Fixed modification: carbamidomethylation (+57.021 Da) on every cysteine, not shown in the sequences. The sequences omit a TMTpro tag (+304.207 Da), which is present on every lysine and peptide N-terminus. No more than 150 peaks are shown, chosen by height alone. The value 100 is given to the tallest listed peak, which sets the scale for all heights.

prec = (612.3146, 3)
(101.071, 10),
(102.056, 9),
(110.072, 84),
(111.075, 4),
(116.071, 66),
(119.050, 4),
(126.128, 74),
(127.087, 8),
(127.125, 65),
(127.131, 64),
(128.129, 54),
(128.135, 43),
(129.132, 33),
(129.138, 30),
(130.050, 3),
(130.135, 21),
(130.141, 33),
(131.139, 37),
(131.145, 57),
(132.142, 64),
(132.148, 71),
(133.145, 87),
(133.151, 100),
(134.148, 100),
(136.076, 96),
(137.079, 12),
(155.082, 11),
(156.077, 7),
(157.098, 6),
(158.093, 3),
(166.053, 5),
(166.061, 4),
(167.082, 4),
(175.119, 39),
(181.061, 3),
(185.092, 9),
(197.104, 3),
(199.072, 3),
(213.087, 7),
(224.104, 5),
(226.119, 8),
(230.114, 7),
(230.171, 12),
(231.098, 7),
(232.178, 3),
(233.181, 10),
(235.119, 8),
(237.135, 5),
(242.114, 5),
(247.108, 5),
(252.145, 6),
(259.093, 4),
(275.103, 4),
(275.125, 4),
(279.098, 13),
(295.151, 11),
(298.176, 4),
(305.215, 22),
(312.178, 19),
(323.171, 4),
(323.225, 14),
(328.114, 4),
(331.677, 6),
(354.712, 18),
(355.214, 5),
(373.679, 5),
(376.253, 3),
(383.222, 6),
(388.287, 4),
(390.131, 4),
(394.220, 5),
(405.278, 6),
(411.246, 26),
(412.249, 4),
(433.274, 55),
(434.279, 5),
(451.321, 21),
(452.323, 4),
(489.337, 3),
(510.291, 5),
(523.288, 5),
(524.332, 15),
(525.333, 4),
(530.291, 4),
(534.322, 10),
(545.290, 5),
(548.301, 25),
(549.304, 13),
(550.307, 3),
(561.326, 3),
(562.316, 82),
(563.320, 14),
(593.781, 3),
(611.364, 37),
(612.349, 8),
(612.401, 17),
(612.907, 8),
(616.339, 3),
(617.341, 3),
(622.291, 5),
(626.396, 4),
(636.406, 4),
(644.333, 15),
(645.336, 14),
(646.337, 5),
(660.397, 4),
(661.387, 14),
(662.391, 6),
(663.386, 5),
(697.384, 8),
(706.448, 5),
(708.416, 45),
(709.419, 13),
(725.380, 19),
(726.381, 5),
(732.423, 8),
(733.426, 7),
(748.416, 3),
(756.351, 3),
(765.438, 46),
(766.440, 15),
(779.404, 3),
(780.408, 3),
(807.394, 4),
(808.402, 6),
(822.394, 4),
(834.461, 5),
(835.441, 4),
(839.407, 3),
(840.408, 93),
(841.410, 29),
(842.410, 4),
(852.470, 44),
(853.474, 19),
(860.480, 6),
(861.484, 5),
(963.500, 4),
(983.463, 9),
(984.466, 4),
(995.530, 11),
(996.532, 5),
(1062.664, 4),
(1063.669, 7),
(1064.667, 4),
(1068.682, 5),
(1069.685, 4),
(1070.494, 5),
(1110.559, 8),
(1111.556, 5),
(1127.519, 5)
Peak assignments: y1 +R (175.119) | y2 +H (312.178) | y3 +V (411.246) | y4 +I (524.332) | y6 +PS (708.416) | y6²⁺ (354.712) | y7 +G (765.438) | y7²⁺ (383.222) | y8 +S (852.470) | y9 +E(me) (995.530) | y10 +D (1110.559) | b1 +Q (433.274) | b2 +E (562.316) | b3 +Y (725.380) | b4 +D (840.408) | b5 +E(me) (983.463) | b6 +S (1070.494) | b7 +G (1127.519) | y1-NH3 (158.093) | y2-NH3 (295.151) | y3-NH3 (394.220) | y7-NH3 (748.416) | y8-H2O (834.461) | y8-NH3 (835.441) | b2-NH3 (545.290) | b4-H2O (822.394) | a1 (405.278) | a2 (534.322) | a3 (697.384) | GP-CO internal (127.087) | GP internal (155.082) | PS-CO internal (157.098) | PS-H2O internal (167.082) | PS internal (185.092) | E(me)S-H2O internal (213.087) | SGP-H2O internal (224.104) | E(me)S internal (231.098) | VH internal (237.135) | SGP internal (242.114) | DE(me) internal (259.093) | YD internal (279.098) | PSI internal (298.176) | Imm-Q (101.071) | Imm-E (102.056) | Imm-H (110.072) | Imm-Y (136.076) | tag ion (305.215) | reporter ion (126.128) | reporter ion (127.125) | reporter ion (127.131) | reporter ion (128.129) | reporter ion (128.135) | reporter ion (129.132) | reporter ion (129.138) | reporter ion (130.135) | reporter ion (130.141) | reporter ion (131.139) | reporter ion (131.145) | reporter ion (132.142) | reporter ion (132.148) | reporter ion (133.145) | reporter ion (133.151) | reporter ion (134.148) | Imm-H 13C (111.075) | Imm-Y 13C (137.079) | y6²⁺ 13C (355.214) | y3 13C (412.249) | b1 13C (434.279) | y4 13C (525.333) | b2 13C (563.320) | y6 13C (709.419) | b3 13C (726.381) | y7 13C (766.440) | b4 13C (841.410) | b4 13C2 (842.410) | y8 13C (853.474) | b5 13C (984.466) | y9 13C (996.532) | y10 13C (1111.556)
Peptide candidates:
- QEYDE(me)SGPSIVHR [fairly high, 90%]
Modifications: methylation on E5
Molecular formula: C73[13C]7H124N20[15N]2O27
Mass error: +2.1 ppm
Share of listed intensity explained: 79%
Bonds covered: 11 of 12
Neutral mass: 1833.922 Da
Order not fixed by the main ion series: P8-S9

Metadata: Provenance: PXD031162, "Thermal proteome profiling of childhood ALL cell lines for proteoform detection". Organism of origin: Homo sapiens. Conditions of this sample: material: cells; health: childhood B cell precursor acute lymphoblastic leukemia; extract: soluble protein after heat treatment; fraction: 55. Digestion was done with trypsin. For these measurements the instrument was Q Exactive HF and fragmentation was done by HCD.